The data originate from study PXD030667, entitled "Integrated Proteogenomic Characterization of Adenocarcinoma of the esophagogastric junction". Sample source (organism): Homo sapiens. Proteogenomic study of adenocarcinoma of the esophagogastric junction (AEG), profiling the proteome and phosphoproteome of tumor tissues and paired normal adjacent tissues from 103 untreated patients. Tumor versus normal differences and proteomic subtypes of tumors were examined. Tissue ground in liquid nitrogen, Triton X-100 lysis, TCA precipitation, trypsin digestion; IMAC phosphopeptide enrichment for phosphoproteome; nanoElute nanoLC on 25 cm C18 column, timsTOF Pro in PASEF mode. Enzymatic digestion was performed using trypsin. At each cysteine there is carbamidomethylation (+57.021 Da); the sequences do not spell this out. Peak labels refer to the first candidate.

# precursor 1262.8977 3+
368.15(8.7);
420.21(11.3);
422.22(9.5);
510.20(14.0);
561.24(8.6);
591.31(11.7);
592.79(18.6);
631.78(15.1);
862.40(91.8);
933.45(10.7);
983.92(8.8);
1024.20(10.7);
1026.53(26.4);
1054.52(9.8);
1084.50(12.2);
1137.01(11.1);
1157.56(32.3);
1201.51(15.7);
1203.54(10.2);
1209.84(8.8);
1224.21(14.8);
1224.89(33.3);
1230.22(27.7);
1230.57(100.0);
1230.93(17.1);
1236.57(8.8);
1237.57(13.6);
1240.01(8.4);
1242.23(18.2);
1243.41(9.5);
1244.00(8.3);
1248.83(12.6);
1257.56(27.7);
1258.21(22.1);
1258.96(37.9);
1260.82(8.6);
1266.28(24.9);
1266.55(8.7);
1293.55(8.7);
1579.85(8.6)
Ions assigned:
mz,ion
510.20,y4
631.78,y12++
1137.01,y21++
1293.55,y24++
1201.51,b10
1230.22,p-H3PO4+++
ID: HNLFEDNM(+15.99)ALPSES(+79.97)VSSLTDLKPPTGSNQAS(+79.97)PAR
How sure: 0.15
Competing matches: HNLFEDNM(+15.99)ALPSESVS(+79.97)SLTDLKPPTGSNQAS(+79.97)PAR, 0.15; HNLFEDNM(+15.99)ALPSESVSS(+79.97)LTDLKPPTGSNQAS(+79.97)PAR, 0.15; HNLFEDNM(+15.99)ALPS(+79.97)ESVSSLTDLKPPTGSNQAS(+79.97)PAR, 0.05
Neutral mass: 3785.671 Da